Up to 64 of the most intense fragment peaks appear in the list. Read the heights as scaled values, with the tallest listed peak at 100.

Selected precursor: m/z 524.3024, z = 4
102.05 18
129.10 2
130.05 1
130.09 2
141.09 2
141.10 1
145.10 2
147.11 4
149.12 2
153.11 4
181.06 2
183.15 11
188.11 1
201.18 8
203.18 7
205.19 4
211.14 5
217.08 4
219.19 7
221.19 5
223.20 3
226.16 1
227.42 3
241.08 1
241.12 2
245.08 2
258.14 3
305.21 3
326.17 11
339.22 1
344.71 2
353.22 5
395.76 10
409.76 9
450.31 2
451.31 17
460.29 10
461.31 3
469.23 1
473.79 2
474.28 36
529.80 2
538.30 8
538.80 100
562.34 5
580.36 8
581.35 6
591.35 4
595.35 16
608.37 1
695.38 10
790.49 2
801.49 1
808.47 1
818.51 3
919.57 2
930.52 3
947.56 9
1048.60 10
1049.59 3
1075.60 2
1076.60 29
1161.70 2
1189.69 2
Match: (itraq8)-RFPLEEIPLDEK(itraq8)
P(correct): 0.99
Competing matches: none
Modifications: an iTRAQ 8-plex tag on the N-terminus and an iTRAQ 8-plex tag on K12 | Formula: C82[13C]14H156N22[15N]2O27 | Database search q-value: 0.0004
Peak identities: 102.05 immonium E | 183.15 internal-PL-CO | 211.14 internal-PL | 217.08 internal-DE-CO | 226.16 y1++ | 245.08 internal-DE | 326.17 internal-PLD | 344.71 b3-NH3++ | 353.22 b3++ | 409.76 b4++ | 451.31 y1 | 461.31 b1 | 469.23 internal-PLEE | 474.28 b5++ | 529.80 b6-H2O++ | 538.80 b6++ | 562.34 y2-H2O | 580.36 y2 | 591.35 b2-NH3 | 595.35 b7++ | 608.37 b2 | 695.38 y3 | 801.49 b4-NH3 | 808.47 y4 | 818.51 b4 | 919.57 a5 | 947.56 b5 | 1048.60 a6 | 1076.60 b6 | 1161.70 a7 | 1189.69 b7

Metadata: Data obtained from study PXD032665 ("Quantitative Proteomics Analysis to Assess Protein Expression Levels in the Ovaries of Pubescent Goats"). The sample material stems from Capra hircus. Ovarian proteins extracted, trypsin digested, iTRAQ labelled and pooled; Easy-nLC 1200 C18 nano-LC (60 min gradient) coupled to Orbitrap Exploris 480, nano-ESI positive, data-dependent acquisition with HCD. Recorded for this sample: strain: Anhui white goat; material: ovary; itraq mix: prepubertal and pubertal ovaries. The proteins had been digested by trypsin.